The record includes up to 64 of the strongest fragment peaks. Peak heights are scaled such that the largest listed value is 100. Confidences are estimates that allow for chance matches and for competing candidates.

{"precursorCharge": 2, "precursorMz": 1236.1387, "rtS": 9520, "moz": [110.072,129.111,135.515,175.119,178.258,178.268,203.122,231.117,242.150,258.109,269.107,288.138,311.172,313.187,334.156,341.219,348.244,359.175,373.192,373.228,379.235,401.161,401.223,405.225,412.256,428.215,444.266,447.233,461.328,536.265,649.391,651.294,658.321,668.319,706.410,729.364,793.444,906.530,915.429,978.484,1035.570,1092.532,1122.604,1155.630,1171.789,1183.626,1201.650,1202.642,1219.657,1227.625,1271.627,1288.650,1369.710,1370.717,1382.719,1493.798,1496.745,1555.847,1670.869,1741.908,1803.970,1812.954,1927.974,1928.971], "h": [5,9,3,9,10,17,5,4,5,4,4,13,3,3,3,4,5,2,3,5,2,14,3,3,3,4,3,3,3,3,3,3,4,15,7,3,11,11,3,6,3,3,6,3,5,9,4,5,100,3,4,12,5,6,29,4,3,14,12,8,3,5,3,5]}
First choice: FWASGISLIAHPVNPNVPAVHMN - 90%
Mods: none | Chemical formula: C114H171N31O29S | Bonds covered: 7 of 22 | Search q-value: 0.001 | Protein match: Oxygen-dependent coproporphyrinogen-III oxidase (hemF, Q2K5S3) | Precursor neutral mass: 2470.263 Da
Assignments: 110.07 [Imm-H] | 334.16 [b2] | 401.16 [y3] | 651.29 [y6-NH3] | 668.32 [y6] | 978.48 [y9] | 1092.53 [y10] | 1155.63 [a11] | 1183.63 [b11] | 1227.63 [prec-NH3^2] | 1271.63 [y12-NH3] | 1288.65 [y12] | 1493.80 [b14] | 1496.75 [y14] | 1803.97 [b17]

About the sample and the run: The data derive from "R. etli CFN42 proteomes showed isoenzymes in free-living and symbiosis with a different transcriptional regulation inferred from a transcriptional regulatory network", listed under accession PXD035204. The sample comes from Rhizobium etli CFN 42. Proteins were subjected to digestion with trypsin. How were the spectra acquired? On LTQ, using HCD.